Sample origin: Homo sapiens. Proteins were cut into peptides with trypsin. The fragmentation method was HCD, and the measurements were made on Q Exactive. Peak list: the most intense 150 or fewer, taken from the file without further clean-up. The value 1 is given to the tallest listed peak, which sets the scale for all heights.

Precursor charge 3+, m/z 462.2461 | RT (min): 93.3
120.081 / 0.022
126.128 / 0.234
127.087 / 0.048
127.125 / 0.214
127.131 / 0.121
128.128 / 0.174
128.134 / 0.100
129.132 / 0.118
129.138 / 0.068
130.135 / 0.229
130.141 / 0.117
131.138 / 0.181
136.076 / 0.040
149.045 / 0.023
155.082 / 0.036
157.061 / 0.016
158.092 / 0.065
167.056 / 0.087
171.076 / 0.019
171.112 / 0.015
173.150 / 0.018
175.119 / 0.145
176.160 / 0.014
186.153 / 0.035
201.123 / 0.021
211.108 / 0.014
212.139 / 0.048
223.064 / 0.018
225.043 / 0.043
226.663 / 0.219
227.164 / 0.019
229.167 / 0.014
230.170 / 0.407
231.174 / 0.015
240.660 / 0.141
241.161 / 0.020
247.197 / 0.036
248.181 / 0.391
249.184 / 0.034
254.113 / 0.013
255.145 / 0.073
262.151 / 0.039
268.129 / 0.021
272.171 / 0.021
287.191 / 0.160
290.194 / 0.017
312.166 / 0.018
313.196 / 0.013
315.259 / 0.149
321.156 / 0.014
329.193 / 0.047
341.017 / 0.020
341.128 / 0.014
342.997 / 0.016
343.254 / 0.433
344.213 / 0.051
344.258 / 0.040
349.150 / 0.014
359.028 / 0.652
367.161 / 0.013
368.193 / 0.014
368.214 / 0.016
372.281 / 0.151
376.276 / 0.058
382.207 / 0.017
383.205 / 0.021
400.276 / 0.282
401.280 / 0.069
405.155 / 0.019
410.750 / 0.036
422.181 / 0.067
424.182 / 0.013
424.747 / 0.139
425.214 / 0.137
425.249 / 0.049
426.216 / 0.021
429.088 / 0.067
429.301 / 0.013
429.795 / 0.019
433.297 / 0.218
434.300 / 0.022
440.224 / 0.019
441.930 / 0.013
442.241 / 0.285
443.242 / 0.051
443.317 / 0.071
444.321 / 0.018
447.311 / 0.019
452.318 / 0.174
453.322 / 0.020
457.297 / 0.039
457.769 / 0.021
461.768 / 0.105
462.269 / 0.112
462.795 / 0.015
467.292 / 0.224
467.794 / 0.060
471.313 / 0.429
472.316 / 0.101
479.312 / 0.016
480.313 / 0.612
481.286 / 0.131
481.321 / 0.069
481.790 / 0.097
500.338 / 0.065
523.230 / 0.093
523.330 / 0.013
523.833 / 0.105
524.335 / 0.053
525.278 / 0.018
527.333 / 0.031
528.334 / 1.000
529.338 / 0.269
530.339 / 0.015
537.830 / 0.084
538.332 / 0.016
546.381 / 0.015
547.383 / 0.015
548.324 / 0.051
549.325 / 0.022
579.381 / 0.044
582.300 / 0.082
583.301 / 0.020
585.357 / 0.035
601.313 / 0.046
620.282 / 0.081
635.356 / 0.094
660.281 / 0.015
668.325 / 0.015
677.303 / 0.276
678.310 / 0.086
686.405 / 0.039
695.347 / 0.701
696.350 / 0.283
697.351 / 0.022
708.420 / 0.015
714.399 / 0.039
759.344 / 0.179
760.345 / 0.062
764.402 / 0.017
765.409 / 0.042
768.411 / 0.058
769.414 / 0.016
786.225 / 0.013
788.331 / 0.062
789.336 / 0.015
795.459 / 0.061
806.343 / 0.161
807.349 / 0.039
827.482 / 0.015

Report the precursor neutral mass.
1383.716 Da, found by subtracting 1.00728 from the m/z and multiplying the difference by 3.

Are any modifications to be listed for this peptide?
Yes: a TMT 6/10/11-plex tag on the N-terminus and carbamidomethylation on C8.

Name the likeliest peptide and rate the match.
* [TMT6plex]-LHVEGPTC[Carbamidomethyl]SR	99%

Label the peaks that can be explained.
ion	m/z
tag reporter	126.13
tag reporter	127.13
tag reporter	127.13
tag reporter	128.13
tag reporter	128.13
tag reporter	129.13
tag reporter	129.14
tag reporter	130.14
tag reporter	130.14
tag reporter	131.14
y1-NH3+	158.09
y1+	175.12
whole tag	230.17
whole tag isotope	231.17
b2++	240.66
b2++ isotope	241.16
y2+	262.15
b3++	290.19
a1+	315.26
b1+	343.25
b1+ isotope	344.26
y3-NH3+	405.16
y3+	422.18
a2+	452.32
a2+ isotope	453.32
b2+	480.31
b2+ isotope	481.32
y4+	523.23
b3+	579.38
y5+	620.28
y6-NH3+	660.28
y6+	677.30
y6+ isotope	678.31
b4+	708.42
y7-H2O+	788.33
y7-H2O+ isotope	789.34
y7+	806.34
y7+ isotope	807.35